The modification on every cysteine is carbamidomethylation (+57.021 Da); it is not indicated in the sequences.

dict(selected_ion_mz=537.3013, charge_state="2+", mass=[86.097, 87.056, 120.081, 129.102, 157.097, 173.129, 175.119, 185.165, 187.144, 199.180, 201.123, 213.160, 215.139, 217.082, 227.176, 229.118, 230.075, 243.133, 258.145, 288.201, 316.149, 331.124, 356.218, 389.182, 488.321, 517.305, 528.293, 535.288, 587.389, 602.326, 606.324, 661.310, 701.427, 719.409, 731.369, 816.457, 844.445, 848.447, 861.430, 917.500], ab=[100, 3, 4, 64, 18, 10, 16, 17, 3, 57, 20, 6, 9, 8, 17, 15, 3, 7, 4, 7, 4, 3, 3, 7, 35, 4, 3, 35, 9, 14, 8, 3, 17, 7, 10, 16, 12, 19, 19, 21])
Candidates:
1. GVTDNVSLLR 99%
Molecular formula: C45H80N14O16
Monoisotopic mass: 1072.5877 Da
Mass error: +0.3 ppm
Explained intensity: 68%
Cleavages seen: 7 of 9
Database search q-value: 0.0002
Source protein: Propionyl-CoA carboxylase alpha chain, mitochondrial (NEMVEDRAFT_v1g171935, A7SLP5)
Neutral mass: 1072.588 Da
Fragment ions: 86.097 imm(L/I), 129.102 a2+, 199.180 int. LL-CO, 488.321 y4+, 917.500 y8+, 201.123 int. VT, 157.097 b2+, 227.176 int. LL, 701.427 y6+, 175.119 y1+, 816.457 y7+, 173.129 int. VT-CO, 587.389 y5+, 217.082 int. TD, 288.201 y2+, 316.149 int. VTD, 258.145 b3+, 528.293 p-H2O++, 331.124 int. TDN, 230.075 int. DN, 87.056 imm(N)

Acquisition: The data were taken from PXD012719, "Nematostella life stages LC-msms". The sample comes from Nematostella vectensis. enzyme=trypsin. The instrument used was Q Exactive. Fragments with a clear isotope pattern were recalculated as singly charged ions.